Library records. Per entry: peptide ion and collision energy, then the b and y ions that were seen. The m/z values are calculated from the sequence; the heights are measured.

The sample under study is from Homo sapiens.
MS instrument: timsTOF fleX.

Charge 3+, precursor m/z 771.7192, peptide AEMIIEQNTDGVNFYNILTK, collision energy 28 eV
332.127	51	b3
445.212	42	b4
506.777	100	y8++
558.296	58	b5
588.372	65	y5
687.338	66	b6
751.435	10	y6
815.397	75	b7
878.431	48	y15++
898.503	53	y7
929.440	54	b8
991.515	48	y17++
1012.546	59	y8
1283.663	51	y11

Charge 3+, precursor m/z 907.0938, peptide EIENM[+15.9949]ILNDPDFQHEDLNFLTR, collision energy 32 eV
746.339	24	b6
763.446	10	y6
816.394	52	y13++
859.423	100	b7
873.908	57	y14++
930.929	100	y15++
978.918	40	b16++
1117.531	53	y18++
1174.552	62	y19++

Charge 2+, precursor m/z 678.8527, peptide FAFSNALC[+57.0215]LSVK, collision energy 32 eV
606.328	64	y5
638.293	45	b6
719.412	100	y6
790.449	48	y7
904.492	36	y8
991.524	27	y9
1138.593	80	y10

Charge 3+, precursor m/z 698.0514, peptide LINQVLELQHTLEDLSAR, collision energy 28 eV
561.299	45	y5
568.345	78	b5
641.841	80	y11++
681.429	88	b6
690.342	98	y6
701.906	75	b12++
706.362	57	y12++
762.904	100	y13++
803.426	68	y7
812.439	66	y14++
876.468	94	y15++
933.489	75	y16++
959.518	56	b17++
1411.718	10	y12